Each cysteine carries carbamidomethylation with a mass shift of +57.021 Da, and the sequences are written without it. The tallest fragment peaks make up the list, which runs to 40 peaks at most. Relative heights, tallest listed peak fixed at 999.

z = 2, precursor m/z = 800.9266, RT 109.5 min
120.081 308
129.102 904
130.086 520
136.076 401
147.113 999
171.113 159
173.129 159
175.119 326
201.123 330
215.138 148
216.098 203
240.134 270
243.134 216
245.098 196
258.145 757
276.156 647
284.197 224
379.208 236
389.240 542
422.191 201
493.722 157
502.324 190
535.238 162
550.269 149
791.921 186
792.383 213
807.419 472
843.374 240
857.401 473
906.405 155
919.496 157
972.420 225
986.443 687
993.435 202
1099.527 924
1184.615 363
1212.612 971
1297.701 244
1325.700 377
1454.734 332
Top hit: EVDRLEDELLLEK
How sure: 99%
Close rivals: -
Modified residues: none
Chemical formula: C69H117N17O26
Calculated monoisotopic mass: 1599.8356 Da
Mass error: +1.9 ppm
Matched intensity: 69%
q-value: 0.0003
Protein match: Tropomyosin isoforms c/e (lev-11, Q27249)
Species: Caenorhabditis elegans
Precursor neutral mass: 1599.839 Da
Residues the ladder does not order: E1-D7
Marked peaks:
120.081 308 n/a
129.102 904 y1-H2O
130.086 520 y1-NH3
136.076 401 n/a
147.113 999 y1
171.113 159 n/a
173.129 159 n/a
175.119 326 n/a
201.123 330 a2
215.138 148 int LE-CO
216.098 203 n/a
240.134 270 n/a
243.134 216 int LE
245.098 196 n/a
258.145 757 y2-H2O
276.156 647 y2
284.197 224 n/a
379.208 236 n/a
389.240 542 y3
422.191 201 n/a
493.722 157 b8^2
502.324 190 y4
535.238 162 n/a
550.269 149 b9^2
791.921 186 p-H2O^2
792.383 213 n/a
807.419 472 n/a
843.374 240 n/a
857.401 473 b7
906.405 155 n/a
919.496 157 n/a
972.420 225 n/a
986.443 687 b8
993.435 202 n/a
1099.527 924 b9
1184.615 363 a10
1212.612 971 b10
1297.701 244 a11
1325.700 377 b11
1454.734 332 b12

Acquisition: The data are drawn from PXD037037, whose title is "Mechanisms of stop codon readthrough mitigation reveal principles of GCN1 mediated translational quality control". The study covers Caenorhabditis elegans and Homo sapiens. Proteins were digested with trypsin. The instrument was Q Exactive HF, and the fragmentation method was HCD.